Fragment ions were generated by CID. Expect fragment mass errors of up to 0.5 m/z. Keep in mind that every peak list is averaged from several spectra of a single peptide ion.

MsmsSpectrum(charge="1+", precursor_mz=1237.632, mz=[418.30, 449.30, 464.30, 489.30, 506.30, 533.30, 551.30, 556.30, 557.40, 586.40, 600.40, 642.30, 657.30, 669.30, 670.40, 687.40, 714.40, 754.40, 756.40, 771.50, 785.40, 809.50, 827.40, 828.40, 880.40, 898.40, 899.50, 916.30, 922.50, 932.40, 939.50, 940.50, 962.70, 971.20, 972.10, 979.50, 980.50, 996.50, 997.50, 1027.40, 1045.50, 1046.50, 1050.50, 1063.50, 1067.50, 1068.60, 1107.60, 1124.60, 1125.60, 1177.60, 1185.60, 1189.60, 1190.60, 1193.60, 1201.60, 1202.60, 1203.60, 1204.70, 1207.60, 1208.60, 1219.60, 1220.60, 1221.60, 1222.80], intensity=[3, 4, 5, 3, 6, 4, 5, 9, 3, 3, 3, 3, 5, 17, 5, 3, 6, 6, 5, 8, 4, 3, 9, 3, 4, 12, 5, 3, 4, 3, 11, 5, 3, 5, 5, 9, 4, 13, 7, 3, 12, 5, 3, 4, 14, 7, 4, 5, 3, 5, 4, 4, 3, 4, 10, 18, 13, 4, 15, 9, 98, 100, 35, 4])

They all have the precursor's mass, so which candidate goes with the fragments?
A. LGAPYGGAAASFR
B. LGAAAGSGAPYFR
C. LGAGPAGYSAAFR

Selected: C, LGAGPAGYSAAFR.

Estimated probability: 99%
Fragment annotation:
  449.30 b6-H2O
  669.30 b8-H2O
  670.40 b8-H2O isotope
  756.40 b9-H2O
  827.40 b10-H2O
  828.40 b10-H2O isotope
  898.40 b11-H2O
  899.50 b11-H2O isotope
  939.50 y9
  940.50 y9 isotope
  979.50 y10-NH3
  980.50 y10-NH3 isotope
  996.50 y10
  997.50 y10 isotope
  1045.50 b12-H2O
  1046.50 b12-H2O isotope
  1067.50 y11
  1068.60 y11 isotope
  1219.60 prec-H2O
  1220.60 prec-NH3